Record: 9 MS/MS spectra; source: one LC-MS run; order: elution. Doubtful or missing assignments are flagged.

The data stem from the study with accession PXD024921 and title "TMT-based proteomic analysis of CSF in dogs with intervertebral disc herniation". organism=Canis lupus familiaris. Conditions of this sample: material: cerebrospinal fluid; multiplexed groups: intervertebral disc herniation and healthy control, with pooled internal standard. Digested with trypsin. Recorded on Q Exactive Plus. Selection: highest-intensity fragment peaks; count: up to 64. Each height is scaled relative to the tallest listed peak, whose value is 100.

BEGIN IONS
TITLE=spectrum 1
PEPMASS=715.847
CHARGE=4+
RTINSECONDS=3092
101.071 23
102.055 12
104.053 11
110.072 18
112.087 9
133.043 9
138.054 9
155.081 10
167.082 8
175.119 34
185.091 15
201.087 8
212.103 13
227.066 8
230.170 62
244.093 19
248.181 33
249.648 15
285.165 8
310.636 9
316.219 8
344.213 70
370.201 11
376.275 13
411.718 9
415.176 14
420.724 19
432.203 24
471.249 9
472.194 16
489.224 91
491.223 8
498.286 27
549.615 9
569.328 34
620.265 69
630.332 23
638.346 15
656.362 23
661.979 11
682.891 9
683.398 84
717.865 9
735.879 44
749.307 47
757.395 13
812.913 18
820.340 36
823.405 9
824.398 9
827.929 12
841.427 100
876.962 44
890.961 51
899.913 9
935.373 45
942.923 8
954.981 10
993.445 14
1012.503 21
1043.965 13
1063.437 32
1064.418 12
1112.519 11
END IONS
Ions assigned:
- b7-NH3, 841.43
- y4, 489.22
- b1, 344.21
- y5, 620.27
- cleaved tag, 230.17
- y6, 749.31
- y8, 935.37
- b13++, 735.88
- y7, 820.34
- b4, 569.33
- y1, 175.12
- y9, 1063.44
- b3, 498.29
- y3, 432.20
- b5, 656.36
- b11++, 630.33
- immonium Q, 101.07
- internal QD, 244.09
- y4-NH3, 472.19
- b5-H2O, 638.35
- y3-NH3, 415.18
- internal PN, 212.10
- immonium E, 102.06
- immonium M, 104.05
- internal PG, 155.08
- immonium C(cam), 133.04
- immonium R-NH3, 112.09
- y5++, 310.64
- internal AE, 201.09
- a1, 316.22
Top candidate: (+229.16)-NPGASTTTSGRPNP(+15.99)GGVQDAEMGPC(+57.02)R selected as M+1, fairly high

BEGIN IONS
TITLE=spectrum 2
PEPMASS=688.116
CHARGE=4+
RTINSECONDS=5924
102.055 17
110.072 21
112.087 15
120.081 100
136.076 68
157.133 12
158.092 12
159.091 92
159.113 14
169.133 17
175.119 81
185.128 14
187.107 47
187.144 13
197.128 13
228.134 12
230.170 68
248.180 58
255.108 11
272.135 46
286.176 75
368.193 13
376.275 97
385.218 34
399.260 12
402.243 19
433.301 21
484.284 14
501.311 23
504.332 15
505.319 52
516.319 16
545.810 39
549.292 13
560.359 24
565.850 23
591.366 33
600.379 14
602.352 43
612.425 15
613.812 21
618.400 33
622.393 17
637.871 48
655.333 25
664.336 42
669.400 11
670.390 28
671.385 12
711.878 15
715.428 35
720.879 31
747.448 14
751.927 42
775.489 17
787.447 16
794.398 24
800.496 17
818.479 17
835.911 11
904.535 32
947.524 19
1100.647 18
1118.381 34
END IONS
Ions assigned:
- y1, 376.28
- cleaved tag, 230.17
- y2, 505.32
- b9++, 664.34
- y3, 618.40
- b10++, 720.88
- b9-H2O++, 655.33
- b11++, 794.40
- b8++, 613.81
- y6, 947.52
- immonium E, 102.06
- y5, 818.48
- immonium R-NH3, 112.09
- b10-H2O++, 711.88
- y4, 747.45
- b7++, 549.29
- b12-H2O++, 835.91
Top candidate: (+229.16)-RPEDQELETLM(+15.99)TIEAELEK(+229.16) selected as M+1, high

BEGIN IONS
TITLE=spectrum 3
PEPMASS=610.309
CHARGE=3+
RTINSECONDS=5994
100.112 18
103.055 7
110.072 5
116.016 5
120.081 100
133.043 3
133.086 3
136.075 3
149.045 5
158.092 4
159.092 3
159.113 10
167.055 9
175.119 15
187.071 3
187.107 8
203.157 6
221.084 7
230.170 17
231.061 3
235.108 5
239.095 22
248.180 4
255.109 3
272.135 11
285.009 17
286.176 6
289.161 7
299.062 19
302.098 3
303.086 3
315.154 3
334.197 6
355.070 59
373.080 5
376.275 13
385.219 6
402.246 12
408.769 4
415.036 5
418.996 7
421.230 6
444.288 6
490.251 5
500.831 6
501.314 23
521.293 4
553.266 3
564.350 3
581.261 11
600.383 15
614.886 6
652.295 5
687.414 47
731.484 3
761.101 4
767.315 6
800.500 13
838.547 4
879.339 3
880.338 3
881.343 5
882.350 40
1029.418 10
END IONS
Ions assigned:
- immonium F, 120.08
- y6, 687.41
- b6, 882.35
- y4, 501.31
- cleaved tag, 230.17
- y5, 600.38
- y1, 175.12
- y7, 800.50
- y3, 402.25
- y2-NH3, 272.14
- internal SV-CO, 159.11
- b7, 1029.42
- internal SV, 187.11
- y2, 289.16
- b5, 767.32
- internal SVV, 286.18
- y3-NH3, 385.22
- y1-NH3, 158.09
Top candidate: (+229.16)-M(+15.99)SCAEDFLSVVLNR, high

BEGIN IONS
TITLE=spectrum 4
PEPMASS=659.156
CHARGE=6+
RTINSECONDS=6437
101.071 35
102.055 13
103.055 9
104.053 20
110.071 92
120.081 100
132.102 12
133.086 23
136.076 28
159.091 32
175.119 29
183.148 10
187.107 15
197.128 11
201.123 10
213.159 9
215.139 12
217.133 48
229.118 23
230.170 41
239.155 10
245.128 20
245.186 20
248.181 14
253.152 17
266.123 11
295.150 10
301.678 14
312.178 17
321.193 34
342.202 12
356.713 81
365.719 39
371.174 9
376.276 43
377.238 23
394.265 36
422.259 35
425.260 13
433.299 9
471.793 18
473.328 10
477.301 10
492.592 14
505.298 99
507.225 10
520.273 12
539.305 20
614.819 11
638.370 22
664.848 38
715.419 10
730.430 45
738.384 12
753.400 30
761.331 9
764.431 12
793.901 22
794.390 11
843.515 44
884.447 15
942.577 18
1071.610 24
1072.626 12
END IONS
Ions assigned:
- immonium F, 120.08
- b2, 505.30
- immonium H, 110.07
- cleaved tag, 230.17
- immonium Q, 101.07
- y6, 753.40
- y1, 175.12
- b1, 377.24
- y5, 638.37
- y4, 539.31
- immonium M, 104.05
- y2, 312.18
- y7, 884.45
- y3, 425.26
- b8++, 614.82
- y2-NH3, 295.15
- a2, 477.30
- internal PFFD, 507.23
Top candidate: (+229.16)-FQPLNFHDM(+15.99)FQPFFDMIHQAQQAMDVNLHR selected as M+2, low; (+229.16)-FQPLNFHDMFQPFFDM(+15.99)IHQAQQAMDVNLHR selected as M+2, very low; (+229.16)-FQPLNFHDMFQPFFDMIHQAQQAM(+15.99)DVNLHR selected as M+2, very low
The fragments leave the site open.

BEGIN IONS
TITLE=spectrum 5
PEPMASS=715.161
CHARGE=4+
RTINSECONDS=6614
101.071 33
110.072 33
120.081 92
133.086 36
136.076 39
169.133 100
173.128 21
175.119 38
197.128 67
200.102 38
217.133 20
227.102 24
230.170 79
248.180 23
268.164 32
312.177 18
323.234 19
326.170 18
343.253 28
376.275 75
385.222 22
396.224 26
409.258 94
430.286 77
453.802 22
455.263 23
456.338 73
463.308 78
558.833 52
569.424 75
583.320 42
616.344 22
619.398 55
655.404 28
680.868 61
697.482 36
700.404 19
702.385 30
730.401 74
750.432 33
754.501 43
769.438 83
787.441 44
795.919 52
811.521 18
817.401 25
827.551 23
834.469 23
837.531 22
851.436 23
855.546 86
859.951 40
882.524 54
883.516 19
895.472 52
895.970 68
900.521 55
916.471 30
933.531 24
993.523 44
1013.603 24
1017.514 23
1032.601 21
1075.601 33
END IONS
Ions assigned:
- y5++, 409.26
- b6, 855.55
- cleaved tag, 230.17
- b3, 569.42
- y1, 376.28
- y11++, 730.40
- b2, 456.34
- y14++ isotope, 895.97
- y10++, 680.87
- y12++, 795.92
- y14++, 895.47
- y8++, 558.83
- b5, 754.50
- y13++, 859.95
- b4, 697.48
- immonium Q, 101.07
- b1, 343.25
- a6, 827.55
- y13-NH3++, 851.44
- internal DRL, 385.22
- y9++, 616.34
- b6-H2O, 837.53
- y3++, 323.23
Top candidate: (+229.16)-ILLQGTP(+15.99)VAQMVEDAIDGDRLK(+229.16) selected as M+1, fairly high

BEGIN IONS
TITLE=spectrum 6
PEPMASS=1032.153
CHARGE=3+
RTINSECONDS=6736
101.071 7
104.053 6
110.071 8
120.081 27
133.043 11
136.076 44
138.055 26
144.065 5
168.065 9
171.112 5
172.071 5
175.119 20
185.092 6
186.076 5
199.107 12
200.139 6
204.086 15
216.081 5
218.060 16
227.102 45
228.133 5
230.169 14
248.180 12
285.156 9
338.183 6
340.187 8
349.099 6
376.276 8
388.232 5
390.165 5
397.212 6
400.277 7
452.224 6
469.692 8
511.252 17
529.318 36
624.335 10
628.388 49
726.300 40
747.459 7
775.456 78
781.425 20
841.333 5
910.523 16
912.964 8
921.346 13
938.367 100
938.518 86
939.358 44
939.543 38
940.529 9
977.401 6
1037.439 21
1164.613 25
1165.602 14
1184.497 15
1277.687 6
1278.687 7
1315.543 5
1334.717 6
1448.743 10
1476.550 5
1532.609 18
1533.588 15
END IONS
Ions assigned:
- y7, 938.37
- b6, 938.52
- b5, 775.46
- b4, 628.39
- internal PE, 227.10
- immonium Y, 136.08
- y5, 726.30
- b3, 529.32
- immonium F, 120.08
- b8, 1164.61
- y8, 1037.44
- y1, 175.12
- y12, 1532.61
- internal PELGN, 511.25
- a6, 910.52
- internal GC(+57.02), 218.06
- y9, 1184.50
- cleaved tag, 230.17
- y7-NH3, 921.35
- internal PE-CO, 199.11
- immonium C(cam), 133.04
- b11, 1448.74
- internal PELGNI, 624.34
- internal LGN, 285.16
- y7++, 469.69
- internal PEL, 340.19
- a5, 747.46
- b2, 400.28
- b9 isotope, 1278.69
- internal GC(+57.02)M, 349.10
- internal NI-CO, 200.14
- y3, 452.22
- immonium M, 104.05
- b10, 1334.72
- y2, 338.18
- b9, 1277.69
- internal NI, 228.13
- internal GN, 172.07
- y10, 1315.54
- internal YPE, 390.17
- y6, 841.33
- internal LG, 171.11
Top candidate: (+229.16)-GLEVFYPELGNIGC(+57.02)MFVPDC(+57.02)NNYR selected as M+1, high

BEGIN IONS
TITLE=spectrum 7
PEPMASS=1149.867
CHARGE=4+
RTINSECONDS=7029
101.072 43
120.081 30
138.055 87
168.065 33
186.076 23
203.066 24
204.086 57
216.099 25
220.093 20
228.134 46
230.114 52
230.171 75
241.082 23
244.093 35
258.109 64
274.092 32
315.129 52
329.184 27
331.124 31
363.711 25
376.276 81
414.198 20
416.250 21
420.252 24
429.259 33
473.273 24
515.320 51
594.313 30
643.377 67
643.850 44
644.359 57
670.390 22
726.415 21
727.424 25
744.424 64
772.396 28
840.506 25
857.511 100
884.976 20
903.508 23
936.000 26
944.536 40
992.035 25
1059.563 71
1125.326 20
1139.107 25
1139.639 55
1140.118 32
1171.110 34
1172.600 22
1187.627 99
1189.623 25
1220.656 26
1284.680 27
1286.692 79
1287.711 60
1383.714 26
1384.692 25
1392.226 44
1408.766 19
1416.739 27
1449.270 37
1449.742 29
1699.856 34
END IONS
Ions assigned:
- b5, 857.51
- b8, 1187.63
- y1, 376.28
- b9, 1286.69
- cleaved tag, 230.17
- b7, 1059.56
- b3, 643.38
- b4, 744.42
- internal QEG, 315.13
- b2, 515.32
- y20++, 1392.23
- immonium Q, 101.07
- b6, 944.54
- b13, 1699.86
- y16++, 1171.11
- internal SDQ, 331.12
- internal VQT, 329.18
- y18++, 1284.68
- y20-NH3++, 1383.71
- y17++, 1220.66
- b4-H2O isotope, 727.42
- y13++, 992.04
- b1, 416.25
- b4-H2O, 726.42
- y11++, 884.98
- internal VQEG, 414.20
Top candidate: (+229.16)-WVQTLSDQVQEGVLNTQVTQELTALMDETM(+15.99)K(+229.16)EVK(+229.16) selected as M+1, low; (+229.16)-WVQTLSDQVQEGVLNTQVTQELTALM(+15.99)DETMK(+229.16)EVK(+229.16) selected as M+1, low
The fragments leave the site open.

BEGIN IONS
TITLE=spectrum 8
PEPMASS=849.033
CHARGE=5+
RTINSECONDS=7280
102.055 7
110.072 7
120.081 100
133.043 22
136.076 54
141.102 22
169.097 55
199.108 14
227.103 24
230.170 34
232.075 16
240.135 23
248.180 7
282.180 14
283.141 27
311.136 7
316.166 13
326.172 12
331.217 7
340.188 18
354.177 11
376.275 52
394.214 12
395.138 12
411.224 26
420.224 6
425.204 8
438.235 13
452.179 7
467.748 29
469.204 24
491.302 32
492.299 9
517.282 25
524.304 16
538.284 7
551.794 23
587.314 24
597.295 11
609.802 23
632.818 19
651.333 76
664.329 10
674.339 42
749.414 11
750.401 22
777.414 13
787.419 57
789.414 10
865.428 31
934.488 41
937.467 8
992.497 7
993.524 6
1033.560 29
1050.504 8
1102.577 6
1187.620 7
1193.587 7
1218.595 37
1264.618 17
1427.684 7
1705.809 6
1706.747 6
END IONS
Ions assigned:
- immonium F, 120.08
- y3, 651.33
- b5, 787.42
- internal PA, 169.10
- immonium Y, 136.08
- y1, 376.28
- b4, 674.34
- b6, 934.49
- y9, 1218.60
- cleaved tag, 230.17
- y2, 491.30
- y5, 865.43
- b7, 1033.56
- internal PAN, 283.14
- internal ELPA, 411.22
- internal PANAD, 469.20
- internal PE, 227.10
- y9++, 609.80
- internal PAA, 240.14
- y4, 750.40
- internal PA-CO, 141.10
- immonium C(cam), 133.04
- internal PEL, 340.19
- b9, 1264.62
- internal PAIEL, 524.30
- internal C(+57.02)A, 232.08
- internal PT, 199.11
- internal LPA, 282.18
- internal PAAPT, 438.24
- y3++, 326.17
- internal C(+57.02)AY, 395.14
- internal PANA, 354.18
- internal PTPE, 425.20
- y7, 1050.50
- b1, 331.22
- b10, 1427.68
- internal PTPEL, 538.28
- internal YF, 311.14
- b8, 1193.59
- immonium E, 102.06
Top candidate: (+229.16)-TPMDIFVC(+57.02)AYFM(+15.99)PAAPTPELPAIELPANADVC(+57.02)DK(+229.16) selected as M+2, very low; (+229.16)-TPMDIFVC(+57.02)AYFMP(+15.99)AAPTPELPAIELPANADVC(+57.02)DK(+229.16) selected as M+2, very low; (+229.16)-TPMDIFVC(+57.02)AYFMPAAP(+15.99)TPELPAIELPANADVC(+57.02)DK(+229.16) selected as M+2, very low; (+229.16)-TPMDIFVC(+57.02)AYFMPAAPTP(+15.99)ELPAIELPANADVC(+57.02)DK(+229.16) selected as M+2, very low
The fragments leave the site open.

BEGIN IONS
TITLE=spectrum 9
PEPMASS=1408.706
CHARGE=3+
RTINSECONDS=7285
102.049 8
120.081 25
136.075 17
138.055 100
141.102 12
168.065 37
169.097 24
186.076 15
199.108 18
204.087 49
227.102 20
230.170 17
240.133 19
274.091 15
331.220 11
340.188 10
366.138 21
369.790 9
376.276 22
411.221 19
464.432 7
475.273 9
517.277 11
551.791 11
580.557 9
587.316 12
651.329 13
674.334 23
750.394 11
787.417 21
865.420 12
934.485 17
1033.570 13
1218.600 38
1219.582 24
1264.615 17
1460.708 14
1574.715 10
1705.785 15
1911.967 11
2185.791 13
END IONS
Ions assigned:
- y9, 1218.60
- immonium F, 120.08
- b4, 674.33
- y1, 376.28
- b5, 787.42
- internal ELPA, 411.22
- internal PAA, 240.13
- immonium Y, 136.08
- b9, 1264.62
- b6, 934.49
- cleaved tag, 230.17
- b12, 1705.79
- y11, 1460.71
- b7, 1033.57
- y3, 651.33
- y5, 865.42
- y4, 750.39
- b1, 331.22
Top candidate: (+229.16)-TPMDIFVC(+57.02)AYFMPAAPTPELPAIELPANADVC(+57.02)DK(+229.16) selected as M+1, fairly high